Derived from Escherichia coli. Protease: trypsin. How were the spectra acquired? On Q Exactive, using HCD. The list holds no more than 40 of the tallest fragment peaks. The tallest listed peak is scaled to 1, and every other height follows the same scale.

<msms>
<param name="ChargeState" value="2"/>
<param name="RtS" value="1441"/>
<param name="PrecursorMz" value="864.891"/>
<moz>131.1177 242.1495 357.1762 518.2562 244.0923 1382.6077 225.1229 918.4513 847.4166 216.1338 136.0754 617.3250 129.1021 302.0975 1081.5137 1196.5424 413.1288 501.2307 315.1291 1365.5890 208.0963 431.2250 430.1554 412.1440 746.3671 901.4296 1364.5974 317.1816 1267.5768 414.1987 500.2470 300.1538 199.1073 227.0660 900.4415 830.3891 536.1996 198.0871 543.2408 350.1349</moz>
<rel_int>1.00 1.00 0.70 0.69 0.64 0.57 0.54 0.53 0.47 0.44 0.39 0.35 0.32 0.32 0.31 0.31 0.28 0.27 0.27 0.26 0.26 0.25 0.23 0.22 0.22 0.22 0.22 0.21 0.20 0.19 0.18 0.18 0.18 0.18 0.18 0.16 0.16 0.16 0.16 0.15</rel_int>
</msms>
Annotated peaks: none
Rank 1: unknown
Observed mass: 1727.767 Da